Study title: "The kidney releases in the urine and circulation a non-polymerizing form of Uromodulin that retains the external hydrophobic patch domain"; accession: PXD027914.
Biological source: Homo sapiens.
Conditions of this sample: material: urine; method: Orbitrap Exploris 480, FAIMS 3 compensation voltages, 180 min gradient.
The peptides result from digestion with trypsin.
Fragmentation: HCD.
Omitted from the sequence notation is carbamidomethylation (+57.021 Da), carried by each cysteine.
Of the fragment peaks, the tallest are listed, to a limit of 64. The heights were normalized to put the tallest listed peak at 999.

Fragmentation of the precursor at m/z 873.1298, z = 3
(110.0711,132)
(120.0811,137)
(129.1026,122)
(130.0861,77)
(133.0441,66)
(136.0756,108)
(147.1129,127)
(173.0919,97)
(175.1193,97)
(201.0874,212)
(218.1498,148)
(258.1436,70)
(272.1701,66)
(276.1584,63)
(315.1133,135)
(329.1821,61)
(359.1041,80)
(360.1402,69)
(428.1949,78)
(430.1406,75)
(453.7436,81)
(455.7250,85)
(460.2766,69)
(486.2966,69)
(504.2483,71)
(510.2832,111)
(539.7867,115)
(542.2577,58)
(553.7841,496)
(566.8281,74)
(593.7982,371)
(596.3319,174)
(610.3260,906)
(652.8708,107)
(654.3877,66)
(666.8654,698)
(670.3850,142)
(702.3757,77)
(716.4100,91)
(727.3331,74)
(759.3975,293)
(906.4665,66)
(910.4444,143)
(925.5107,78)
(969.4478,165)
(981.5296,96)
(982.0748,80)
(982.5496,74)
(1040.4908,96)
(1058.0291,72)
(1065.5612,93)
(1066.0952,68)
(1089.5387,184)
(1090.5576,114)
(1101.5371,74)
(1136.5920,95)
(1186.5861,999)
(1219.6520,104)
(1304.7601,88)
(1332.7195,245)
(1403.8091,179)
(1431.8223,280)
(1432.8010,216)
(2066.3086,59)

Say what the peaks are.
147.1129 [y1 +K]; 218.1498 [y2 +A]; 460.2766 [y4 +LE]; 702.3757 [y6 +NQ]; 759.3975 [y7 +G]; 1089.5387 [y10 +GCL]; 1186.5861 [y11 +P]; 593.7982 [y11^2]; 201.0874 [b2 +AE]; 910.4444 [b8]; 455.7250 [b8^2]; 504.2483 [b9^2 +P]; 553.7841 [b10^2 +V]; 1219.6520 [b11 +I]; 610.3260 [b11^2]; 1332.7195 [b12 +L]; 666.8654 [b12^2]; 716.4100 [b13^2 +V]; 129.1026 [y1-H2O]; 130.0861 [y1-NH3]; 329.1821 [y3-H2O]; 173.0919 [a2]; 315.1133 [internal-PGC]; 428.1949 [internal-PGCL]; 110.0711 [Imm-H]; 133.0441 [Imm-C(cam)]

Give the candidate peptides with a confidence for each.
AELSN(+0.98)HTRPVILVPGCLGNQLEAK
Confidence: probable, 90%

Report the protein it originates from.
Phosphatidylcholine-sterol acyltransferase (LCAT, P04180), residues 40 to 63.